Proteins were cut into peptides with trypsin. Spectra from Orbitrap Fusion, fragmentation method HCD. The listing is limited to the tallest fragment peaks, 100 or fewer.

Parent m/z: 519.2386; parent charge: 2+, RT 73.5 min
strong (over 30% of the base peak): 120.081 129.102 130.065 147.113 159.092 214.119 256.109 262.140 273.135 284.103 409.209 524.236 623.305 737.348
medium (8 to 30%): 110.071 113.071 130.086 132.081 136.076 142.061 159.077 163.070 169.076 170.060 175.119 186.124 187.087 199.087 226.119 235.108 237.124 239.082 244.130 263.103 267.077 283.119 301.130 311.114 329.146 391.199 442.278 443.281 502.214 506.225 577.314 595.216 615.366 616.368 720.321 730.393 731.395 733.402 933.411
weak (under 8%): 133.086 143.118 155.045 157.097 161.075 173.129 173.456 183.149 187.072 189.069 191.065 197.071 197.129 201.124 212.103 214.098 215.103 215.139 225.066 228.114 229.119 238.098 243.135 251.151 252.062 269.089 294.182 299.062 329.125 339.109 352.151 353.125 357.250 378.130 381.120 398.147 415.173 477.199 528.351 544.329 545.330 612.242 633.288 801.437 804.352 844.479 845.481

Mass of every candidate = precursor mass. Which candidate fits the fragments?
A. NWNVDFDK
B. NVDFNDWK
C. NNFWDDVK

NWNVDFDK, choice A. b and y ions matched in the spectrum: 8 for A, 3 for B and 1 for C.

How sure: 0.99
Fragment ions: 120.081 (immonium F), 129.102 (y1-H2O), 130.086 (y1-NH3), 147.113 (y1), 159.092 (immonium W), 186.124 (internal NV-CO), 214.119 (internal NV), 215.103 (internal VD), 235.108 (internal DF-CO), 244.130 (y2-H2O), 262.140 (y2), 263.103 (internal DF), 273.135 (a2), 283.119 (b2-H2O), 284.103 (b2-NH3), 301.130 (b2), 329.146 (internal NVD), 378.130 (internal DFD), 391.199 (y3-H2O), 398.147 (b3-NH3), 409.209 (y3), 415.173 (b3), 477.199 (internal VDFD), 506.225 (y4-H2O), 524.236 (y4), 612.242 (b5-NH3), 623.305 (y5), 720.321 (y6-NH3), 737.348 (y6)